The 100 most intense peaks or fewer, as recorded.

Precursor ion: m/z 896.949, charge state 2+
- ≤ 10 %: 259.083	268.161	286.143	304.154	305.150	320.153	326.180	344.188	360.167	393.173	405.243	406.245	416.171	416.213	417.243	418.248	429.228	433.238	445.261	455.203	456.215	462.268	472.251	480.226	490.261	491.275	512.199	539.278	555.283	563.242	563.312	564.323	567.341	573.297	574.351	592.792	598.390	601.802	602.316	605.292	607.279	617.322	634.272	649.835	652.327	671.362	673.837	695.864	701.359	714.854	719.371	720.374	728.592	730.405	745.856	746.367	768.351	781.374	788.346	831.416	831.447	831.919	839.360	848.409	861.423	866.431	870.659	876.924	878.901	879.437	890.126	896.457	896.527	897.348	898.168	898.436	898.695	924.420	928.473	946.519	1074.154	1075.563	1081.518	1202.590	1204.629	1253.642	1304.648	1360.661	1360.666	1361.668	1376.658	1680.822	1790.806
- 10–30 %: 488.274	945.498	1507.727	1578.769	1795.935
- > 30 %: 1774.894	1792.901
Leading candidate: LTAFGTQENTLEAIER [near certain, 99%]
Monoisotopic mass: 1791.9003 Da; Residues whose order the peaks leave open: L1-T2, E15-R16
Assigned peaks: b3-H2O (268.161); y2 (304.154); y3 (417.243); b4 (433.238); a5 (462.268); b5-H2O (472.251); y4 (488.274); b5 (490.261); b6-H2O (573.297); y10-H2O++ (592.792); y10++ (601.802); y5 (617.322); y11++ (652.327); b7-H2O (701.359); b7 (719.371); y6 (730.405); y13-NH3++ (745.856); y14-NH3++ (781.374); y15-H2O++ (831.416); y7 (831.447); y15-H2O++ iso1 (831.919); b8 (848.409); y8-NH3 (928.473); y8 (945.498); y10 (1202.590); y12 (1360.666); y12 iso1 (1361.668); b13 (1376.658); y13 (1507.727); y14 (1578.769); precursor (1792.901)

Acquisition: Proteins were digested with trypsin.